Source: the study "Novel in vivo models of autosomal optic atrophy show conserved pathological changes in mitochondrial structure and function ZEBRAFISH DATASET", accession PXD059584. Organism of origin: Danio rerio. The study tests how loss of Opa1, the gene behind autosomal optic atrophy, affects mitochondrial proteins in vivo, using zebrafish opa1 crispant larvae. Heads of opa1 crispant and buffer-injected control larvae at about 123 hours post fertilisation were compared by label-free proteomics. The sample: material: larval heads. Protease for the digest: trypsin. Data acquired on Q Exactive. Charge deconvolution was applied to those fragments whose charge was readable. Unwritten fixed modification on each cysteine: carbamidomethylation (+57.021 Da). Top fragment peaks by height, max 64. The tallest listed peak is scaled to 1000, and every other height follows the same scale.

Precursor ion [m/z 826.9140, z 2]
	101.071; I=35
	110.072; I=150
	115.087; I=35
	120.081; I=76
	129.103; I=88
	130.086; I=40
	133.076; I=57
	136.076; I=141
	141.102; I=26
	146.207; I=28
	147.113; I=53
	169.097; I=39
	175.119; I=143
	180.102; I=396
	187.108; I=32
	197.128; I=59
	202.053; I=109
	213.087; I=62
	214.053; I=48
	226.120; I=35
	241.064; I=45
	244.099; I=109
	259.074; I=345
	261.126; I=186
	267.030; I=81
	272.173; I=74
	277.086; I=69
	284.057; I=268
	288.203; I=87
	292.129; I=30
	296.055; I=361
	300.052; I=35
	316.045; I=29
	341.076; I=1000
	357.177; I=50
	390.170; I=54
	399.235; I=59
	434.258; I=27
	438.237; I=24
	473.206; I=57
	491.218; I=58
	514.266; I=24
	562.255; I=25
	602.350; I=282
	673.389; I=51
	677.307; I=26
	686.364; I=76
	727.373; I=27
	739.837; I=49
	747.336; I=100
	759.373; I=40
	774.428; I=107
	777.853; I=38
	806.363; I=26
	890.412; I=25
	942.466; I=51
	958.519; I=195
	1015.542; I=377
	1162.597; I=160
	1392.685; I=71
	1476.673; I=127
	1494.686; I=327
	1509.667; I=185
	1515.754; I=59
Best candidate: LM[Oxidation]ETFGPSTAPASTVK, 99%
Modified residues: oxidation on M2
Precursor mass error: +0.4 ppm
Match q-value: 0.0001
Protein: Zinc finger protein 346 (znf346, A2RV29)
Order not shown by the fragments: L1-M2, P7-S8, P11-A12, S13-V15
Ions assigned: immonium F 120.081, y_1-H2O 129.103, y_1-NH3 130.086, y_1 147.113, b_2-CH4SO 197.128, b_2 261.126, int. PSTA 357.177, b_3 390.170, y_4 434.258, b_4-H2O 473.206, b_4 491.218, y_6 602.350, y_7 673.389, b_6-H2O 677.307, y_8 774.428, y_10 958.519, y_11 1015.542, y_12 1162.597, y_14 1392.685